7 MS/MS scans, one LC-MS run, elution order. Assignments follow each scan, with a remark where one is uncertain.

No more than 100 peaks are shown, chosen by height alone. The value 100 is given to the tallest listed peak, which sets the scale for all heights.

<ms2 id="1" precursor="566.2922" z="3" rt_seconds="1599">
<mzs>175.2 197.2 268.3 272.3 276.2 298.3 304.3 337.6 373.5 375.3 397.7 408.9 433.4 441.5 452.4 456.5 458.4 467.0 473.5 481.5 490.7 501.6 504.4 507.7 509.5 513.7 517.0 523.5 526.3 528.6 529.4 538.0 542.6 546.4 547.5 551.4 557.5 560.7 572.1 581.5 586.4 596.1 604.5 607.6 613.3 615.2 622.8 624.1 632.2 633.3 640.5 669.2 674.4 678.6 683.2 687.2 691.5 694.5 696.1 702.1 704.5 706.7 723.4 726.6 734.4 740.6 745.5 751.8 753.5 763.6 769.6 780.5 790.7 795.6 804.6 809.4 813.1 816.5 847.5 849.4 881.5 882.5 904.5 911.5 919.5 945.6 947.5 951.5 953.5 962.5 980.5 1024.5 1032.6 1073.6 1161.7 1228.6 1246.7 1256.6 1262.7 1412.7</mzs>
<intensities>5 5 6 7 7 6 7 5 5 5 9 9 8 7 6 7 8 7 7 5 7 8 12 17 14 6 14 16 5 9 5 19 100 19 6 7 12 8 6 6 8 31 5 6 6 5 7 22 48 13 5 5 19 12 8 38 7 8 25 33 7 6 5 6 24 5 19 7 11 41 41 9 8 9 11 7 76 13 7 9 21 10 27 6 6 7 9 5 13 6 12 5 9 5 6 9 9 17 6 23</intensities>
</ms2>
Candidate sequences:
- SAFQTEKGLTEETVR selected as M+1 0.99
Assignments: 175.2 y1, 375.3 y3, 504.4 y4, 517.0 y9^2+, 523.5 b10-H2O^2+, 581.5 y10^2+, 615.2 y5-H2O, 632.2 y11^2+, 696.1 y12^2+, 734.4 y6, 769.6 y13^2+, 847.5 y7, 849.4 b8, 904.5 y8, 962.5 b9, 1032.6 y9, 1161.7 y10, 1262.7 y11

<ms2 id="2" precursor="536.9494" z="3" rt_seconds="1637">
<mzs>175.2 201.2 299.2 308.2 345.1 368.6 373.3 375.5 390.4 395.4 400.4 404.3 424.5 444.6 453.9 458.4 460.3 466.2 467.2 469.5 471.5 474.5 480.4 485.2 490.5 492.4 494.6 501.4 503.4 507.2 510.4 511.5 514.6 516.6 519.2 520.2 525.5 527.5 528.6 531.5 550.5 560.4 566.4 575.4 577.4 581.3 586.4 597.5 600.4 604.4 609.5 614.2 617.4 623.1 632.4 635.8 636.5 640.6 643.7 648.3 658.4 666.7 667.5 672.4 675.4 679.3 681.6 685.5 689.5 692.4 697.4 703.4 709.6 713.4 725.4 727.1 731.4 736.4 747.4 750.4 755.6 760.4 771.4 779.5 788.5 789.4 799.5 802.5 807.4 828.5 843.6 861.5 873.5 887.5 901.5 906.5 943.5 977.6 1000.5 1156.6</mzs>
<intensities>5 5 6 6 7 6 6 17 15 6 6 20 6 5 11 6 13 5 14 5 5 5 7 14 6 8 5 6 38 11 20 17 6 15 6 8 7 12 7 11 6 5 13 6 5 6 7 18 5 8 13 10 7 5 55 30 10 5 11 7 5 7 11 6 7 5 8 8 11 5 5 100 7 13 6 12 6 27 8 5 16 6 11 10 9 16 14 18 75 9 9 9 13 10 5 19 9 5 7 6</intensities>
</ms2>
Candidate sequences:
- LH[+57.0215]TTPEAVAELNTR 0.50
- [+57.0215]-LHTTPEAVAELNTR 0.20
Localization is not certain.
Assignments for the leading candidate: 175.2 y1, 308.2 b2, 373.3 y3-NH3, 390.4 y3, 404.3 b7^2+, 453.9 b8^2+, 492.4 b4-H2O, 503.4 y4, 510.4 b4, 550.5 y10^2+, 632.4 y5, 667.5 b12^2+, 685.5 y6-H2O, 703.4 y6, 736.4 b6, 789.4 b7-H2O, 802.5 y7, 807.4 b7, 873.5 y8, 906.5 b8, 977.6 b9

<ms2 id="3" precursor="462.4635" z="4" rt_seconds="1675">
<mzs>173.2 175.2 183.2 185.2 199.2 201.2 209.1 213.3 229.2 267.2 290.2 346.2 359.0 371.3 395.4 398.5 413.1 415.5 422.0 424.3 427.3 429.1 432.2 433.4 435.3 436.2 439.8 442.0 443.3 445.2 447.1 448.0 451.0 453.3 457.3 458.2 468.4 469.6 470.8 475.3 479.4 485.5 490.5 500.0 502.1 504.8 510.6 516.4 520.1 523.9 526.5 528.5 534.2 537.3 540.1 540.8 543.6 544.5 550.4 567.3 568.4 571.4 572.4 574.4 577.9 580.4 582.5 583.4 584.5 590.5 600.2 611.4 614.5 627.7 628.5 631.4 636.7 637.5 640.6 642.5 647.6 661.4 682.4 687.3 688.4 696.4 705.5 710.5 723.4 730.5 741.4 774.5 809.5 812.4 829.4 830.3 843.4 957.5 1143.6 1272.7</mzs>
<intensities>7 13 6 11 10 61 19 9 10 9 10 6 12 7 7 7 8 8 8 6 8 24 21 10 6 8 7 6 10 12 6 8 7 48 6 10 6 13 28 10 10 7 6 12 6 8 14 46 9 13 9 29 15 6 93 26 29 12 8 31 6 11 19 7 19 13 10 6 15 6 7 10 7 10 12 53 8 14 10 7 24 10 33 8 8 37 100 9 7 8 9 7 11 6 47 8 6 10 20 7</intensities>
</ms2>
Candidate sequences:
- DLAHHEWKFDNYDR selected as M+1 0.99
Assignments: 175.2 y1, 201.2 a2, 229.2 b2, 290.2 y2, 435.3 y3-H2O, 445.2 b7^2+, 453.3 y3, 479.4 y7^2+, 516.4 y11^3+, 540.1 y12^3+, 567.3 y4, 568.4 y4 isotope, 572.4 y8^2+, 574.4 b5, 577.9 y13^3+, 631.4 b10-H2O^2+, 640.6 b10^2+, 682.4 y5, 696.4 y10-H2O^2+, 705.5 y10^2+, 809.5 y12^2+, 812.4 y6-NH3, 829.4 y6, 830.3 y6 isotope, 957.5 y7, 1143.6 y8, 1272.7 y9

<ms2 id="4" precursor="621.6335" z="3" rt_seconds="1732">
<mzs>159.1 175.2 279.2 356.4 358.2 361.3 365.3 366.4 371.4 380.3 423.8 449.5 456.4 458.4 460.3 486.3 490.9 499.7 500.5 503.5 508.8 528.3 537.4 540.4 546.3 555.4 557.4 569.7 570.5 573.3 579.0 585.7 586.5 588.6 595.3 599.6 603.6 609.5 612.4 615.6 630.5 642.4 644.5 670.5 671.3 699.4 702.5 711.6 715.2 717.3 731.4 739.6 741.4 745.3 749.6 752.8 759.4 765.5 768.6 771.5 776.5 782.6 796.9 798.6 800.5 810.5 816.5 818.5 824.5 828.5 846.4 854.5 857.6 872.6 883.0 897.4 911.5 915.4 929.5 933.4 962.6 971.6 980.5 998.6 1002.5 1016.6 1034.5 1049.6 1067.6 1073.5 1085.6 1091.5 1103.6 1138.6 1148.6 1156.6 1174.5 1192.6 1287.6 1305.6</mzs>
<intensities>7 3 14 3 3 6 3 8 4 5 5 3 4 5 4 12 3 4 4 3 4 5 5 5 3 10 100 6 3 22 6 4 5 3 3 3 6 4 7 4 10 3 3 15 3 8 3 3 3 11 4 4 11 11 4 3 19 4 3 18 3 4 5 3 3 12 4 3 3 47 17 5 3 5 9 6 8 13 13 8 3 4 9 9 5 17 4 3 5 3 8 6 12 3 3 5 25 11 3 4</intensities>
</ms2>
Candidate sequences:
- HGYQSWSSTGTLPVGER selected as M+1 0.99
Assignments: 159.1 imm(W), 175.2 y1, 279.2 y5^2+, 358.2 b3, 361.3 y3, 460.3 y4, 486.3 b4, 546.3 b10^2+, 555.4 b5-H2O, 557.4 y5, 573.3 b5, 670.5 y6, 671.3 y6 isotope, 741.4 b6-H2O, 759.4 b6, 771.5 y7, 810.5 y8-H2O, 828.5 y8, 846.4 b7, 915.4 b8-H2O, 929.5 y9, 933.4 b8, 998.6 y10-H2O, 1016.6 y10, 1034.5 b9, 1073.5 b10-H2O, 1091.5 b10, 1103.6 y11, 1174.5 b11-H2O, 1192.6 b11, 1287.6 b12-H2O, 1305.6 b12

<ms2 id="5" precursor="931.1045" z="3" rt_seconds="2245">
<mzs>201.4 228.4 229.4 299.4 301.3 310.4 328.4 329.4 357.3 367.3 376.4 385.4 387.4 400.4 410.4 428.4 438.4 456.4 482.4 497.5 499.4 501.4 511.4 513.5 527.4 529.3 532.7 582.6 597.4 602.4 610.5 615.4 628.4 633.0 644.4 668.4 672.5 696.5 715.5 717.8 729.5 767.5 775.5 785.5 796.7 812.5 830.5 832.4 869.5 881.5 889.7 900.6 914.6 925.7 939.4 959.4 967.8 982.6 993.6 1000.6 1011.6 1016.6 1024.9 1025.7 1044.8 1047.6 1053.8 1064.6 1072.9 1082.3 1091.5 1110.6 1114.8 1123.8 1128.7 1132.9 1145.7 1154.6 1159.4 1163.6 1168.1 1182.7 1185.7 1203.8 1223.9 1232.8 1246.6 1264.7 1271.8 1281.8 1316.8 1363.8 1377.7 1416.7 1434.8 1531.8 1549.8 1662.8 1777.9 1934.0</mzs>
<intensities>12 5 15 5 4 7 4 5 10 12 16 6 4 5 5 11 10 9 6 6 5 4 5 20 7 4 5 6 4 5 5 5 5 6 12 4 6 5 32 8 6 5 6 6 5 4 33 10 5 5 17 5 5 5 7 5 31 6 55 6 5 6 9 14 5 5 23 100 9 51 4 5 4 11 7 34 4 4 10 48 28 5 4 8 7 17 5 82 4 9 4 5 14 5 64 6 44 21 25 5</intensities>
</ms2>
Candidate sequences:
- EVVGAATGGN[+0.9840]GVDLDGLTVAYDAMHGSGR selected as M+1 0.90
Assignments: 229.4 b2, 301.3 y3-H2O, 310.4 b3-H2O, 328.4 b3, 357.3 a4, 367.3 b4-H2O, 376.4 y4, 385.4 b4, 428.4 a5, 438.4 b5-H2O, 456.4 b5, 497.5 y9^2+, 499.4 a6, 513.5 y5, 527.4 b6, 582.6 y11^2+, 610.5 b7-H2O, 628.4 b7, 633.0 y12^2+, 644.4 y6, 715.5 y7, 717.8 y14^2+, 775.5 y15^2+, 812.5 y8-H2O, 830.5 y8, 889.7 y17^2+, 914.6 b11, 967.8 y19^2+, 993.6 y9, 1024.9 y20^2+, 1047.6 y10-NH3, 1053.8 y21^2+, 1064.6 y10, 1082.3 y22^2+, 1110.6 b13-H2O, 1123.8 y23-H2O^2+, 1128.7 b13, 1132.9 y23^2+, 1145.7 y11-H2O, 1159.4 y24-H2O^2+, 1163.6 y11, 1168.1 y24^2+, 1203.8 y25^2+, 1246.6 y12-H2O, 1264.7 y12, 1281.8 y27^2+, 1377.7 y13, 1434.8 y14, 1531.8 y15-H2O, 1549.8 y15, 1662.8 y16, 1777.9 y17, 1934.0 y19

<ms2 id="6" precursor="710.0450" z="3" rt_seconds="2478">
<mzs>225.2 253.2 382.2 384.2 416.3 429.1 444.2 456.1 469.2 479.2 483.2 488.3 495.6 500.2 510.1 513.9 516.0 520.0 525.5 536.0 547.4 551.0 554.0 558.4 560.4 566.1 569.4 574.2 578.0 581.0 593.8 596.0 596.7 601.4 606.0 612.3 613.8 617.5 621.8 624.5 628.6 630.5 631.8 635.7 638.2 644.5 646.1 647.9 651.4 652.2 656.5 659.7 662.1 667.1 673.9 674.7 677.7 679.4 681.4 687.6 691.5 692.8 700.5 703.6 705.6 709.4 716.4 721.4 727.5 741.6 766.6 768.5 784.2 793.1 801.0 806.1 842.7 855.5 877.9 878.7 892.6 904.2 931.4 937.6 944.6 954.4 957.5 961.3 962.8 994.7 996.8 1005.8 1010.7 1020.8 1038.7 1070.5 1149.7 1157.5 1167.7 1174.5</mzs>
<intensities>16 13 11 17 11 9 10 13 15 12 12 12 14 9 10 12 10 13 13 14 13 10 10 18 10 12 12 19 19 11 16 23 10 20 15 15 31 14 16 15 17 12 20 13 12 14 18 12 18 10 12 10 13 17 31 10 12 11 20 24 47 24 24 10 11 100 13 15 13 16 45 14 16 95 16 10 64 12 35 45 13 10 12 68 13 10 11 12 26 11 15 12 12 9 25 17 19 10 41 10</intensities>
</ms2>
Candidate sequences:
- SDGLAVGSALADDLRAVFPPR selected as M+1 0.95
Assignments: 444.2 b5, 721.4 b15^2+ or y13^2+, 793.1 y15^2+, 842.7 y16^2+ or y7, 877.9 y17^2+, 937.6 y8-H2O, 1020.8 y20^2+, 1070.5 y9

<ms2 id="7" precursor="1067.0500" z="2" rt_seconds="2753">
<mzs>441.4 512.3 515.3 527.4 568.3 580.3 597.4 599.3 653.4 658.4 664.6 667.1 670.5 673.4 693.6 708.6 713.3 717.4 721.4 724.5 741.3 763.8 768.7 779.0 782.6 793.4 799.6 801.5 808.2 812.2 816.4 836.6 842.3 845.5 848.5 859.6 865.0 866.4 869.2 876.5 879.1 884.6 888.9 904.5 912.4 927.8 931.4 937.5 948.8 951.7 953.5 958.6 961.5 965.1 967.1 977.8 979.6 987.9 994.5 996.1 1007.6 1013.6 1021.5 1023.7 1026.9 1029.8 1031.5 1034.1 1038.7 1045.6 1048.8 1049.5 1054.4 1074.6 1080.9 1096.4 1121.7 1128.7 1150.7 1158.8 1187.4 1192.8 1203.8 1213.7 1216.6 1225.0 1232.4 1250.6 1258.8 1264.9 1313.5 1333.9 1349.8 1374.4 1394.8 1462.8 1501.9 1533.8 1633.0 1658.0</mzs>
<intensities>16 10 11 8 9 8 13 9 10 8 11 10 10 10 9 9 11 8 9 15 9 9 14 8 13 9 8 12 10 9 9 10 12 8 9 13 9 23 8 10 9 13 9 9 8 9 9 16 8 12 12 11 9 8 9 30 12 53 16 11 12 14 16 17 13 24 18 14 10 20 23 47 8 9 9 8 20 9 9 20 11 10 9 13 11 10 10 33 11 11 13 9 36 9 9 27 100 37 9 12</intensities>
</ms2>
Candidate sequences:
- ASPPFVALVEAALGSTDTTER selected as M+1 0.90
Assignments: 599.3 b6, 670.5 b7, 866.4 y8, 961.5 y9-H2O, 979.6 y9, 987.9 y19^2+, 1121.7 y11, 1250.6 y12, 1349.8 y13, 1462.8 y14, 1533.8 y15, 1633.0 y16

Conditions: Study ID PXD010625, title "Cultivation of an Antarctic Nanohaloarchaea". Conditions of this sample: run type: fraction series; organism: Candidatus Nanohaloarchaeum antarcticus with Halorubrum lacusprofundi (enrichment co-culture); material: cells (whole cell protein extract); extract: SDS-PAGE gel slice, in-gel trypsin digest; fraction: gel slice 52-95 kDa. Peptides were produced with trypsin as the protease. Which instrument? Orbitrap Fusion Lumos. MS2 resolution: low (0.5 m/z tolerance).